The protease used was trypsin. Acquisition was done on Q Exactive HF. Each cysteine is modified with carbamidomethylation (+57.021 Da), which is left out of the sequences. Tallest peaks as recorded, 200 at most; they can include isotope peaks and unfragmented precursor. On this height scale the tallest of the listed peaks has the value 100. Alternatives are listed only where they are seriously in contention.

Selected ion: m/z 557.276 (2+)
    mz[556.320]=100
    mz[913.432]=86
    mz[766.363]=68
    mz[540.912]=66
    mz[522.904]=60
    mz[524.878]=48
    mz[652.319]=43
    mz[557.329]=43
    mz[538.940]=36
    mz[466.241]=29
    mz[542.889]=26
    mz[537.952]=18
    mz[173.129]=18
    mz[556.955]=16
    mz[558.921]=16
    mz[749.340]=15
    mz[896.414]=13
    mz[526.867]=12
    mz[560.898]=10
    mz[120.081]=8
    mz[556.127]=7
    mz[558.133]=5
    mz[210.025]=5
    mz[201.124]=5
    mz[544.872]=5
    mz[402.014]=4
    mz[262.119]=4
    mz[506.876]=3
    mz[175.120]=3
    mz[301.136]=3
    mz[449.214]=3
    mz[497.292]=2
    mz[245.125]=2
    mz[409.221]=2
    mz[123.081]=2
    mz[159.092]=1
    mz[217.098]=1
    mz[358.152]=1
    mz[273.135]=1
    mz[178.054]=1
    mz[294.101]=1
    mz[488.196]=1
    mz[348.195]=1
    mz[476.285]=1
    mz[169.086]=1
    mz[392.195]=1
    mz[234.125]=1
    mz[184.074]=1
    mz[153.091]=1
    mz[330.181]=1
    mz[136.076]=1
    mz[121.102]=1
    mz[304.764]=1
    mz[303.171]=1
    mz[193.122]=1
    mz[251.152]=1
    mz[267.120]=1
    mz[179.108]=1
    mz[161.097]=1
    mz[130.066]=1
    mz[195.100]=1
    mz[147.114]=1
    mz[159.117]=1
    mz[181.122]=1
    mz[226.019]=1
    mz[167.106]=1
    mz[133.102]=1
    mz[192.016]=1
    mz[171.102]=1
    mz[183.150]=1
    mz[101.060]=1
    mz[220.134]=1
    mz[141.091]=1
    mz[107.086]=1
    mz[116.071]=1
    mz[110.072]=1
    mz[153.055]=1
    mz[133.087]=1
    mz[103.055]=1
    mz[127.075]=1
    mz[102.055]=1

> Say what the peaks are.
120.081 [Imm-F], 159.092 [Imm-W], 173.129 [a_2], 175.120 [y_1], 201.124 [b_2], 234.125 [FN-CO internal], 245.125 [y_2-NH3], 262.119 [FN internal], 330.181 [b_3-H2O], 348.195 [b_3], 358.152 [NWG internal], 392.195 [y_3-NH3], 409.221 [y_3], 449.214 [y_4-NH3], 466.241 [y_4], 652.319 [y_5], 749.340 [y_6-NH3], 766.363 [y_6], 896.414 [y_7-NH3], 913.432 [y_7]

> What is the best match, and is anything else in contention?
SLFNWGFSR
Estimated confidence: confident

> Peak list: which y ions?
y1, y3, y4, y5, y6 and y7.

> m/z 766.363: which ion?
What appears at m/z 766.363 is y_6, namely the last 6 residues (NWGFSR), charge 1+.